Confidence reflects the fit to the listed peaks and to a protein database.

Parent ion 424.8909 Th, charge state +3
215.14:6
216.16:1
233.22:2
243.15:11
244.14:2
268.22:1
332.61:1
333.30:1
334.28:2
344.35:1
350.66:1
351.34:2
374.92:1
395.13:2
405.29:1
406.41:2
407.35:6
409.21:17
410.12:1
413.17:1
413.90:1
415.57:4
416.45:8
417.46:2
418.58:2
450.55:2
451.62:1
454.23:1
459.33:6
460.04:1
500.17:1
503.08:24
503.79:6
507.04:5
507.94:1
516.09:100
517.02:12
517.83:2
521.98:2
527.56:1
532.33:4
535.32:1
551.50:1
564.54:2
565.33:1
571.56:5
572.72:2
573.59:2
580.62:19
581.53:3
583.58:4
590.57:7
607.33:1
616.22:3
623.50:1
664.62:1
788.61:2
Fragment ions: 616.22 y5 | 459.33 y8^2 +ETA | 516.09 y9^2 +L | 580.62 y10^2 +E | 243.15 b2 +LE | 215.14 a2
Match: LELETAFHQGK, probability 0.99
Modifications: none | Formula: C57H89N15O18 | Theoretical neutral mass: 1271.6510 Da | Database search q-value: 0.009 | From protein: NAD(P)H dehydrogenase (quinone) (SELMODRAFT_151339, D8RPY6) | Position in protein: 180-190

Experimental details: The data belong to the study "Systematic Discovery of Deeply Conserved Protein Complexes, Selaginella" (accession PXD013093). Species: Selaginella moellendorffii. Conditions of this sample: run type: fraction series; material: green tissue; extract: native protein extract, size exclusion chromatography; fraction: SEC fraction 30. Enzyme: trypsin. Acquisition instrument: Orbitrap Fusion Lumos. Expect fragment mass errors of up to 0.5 m/z.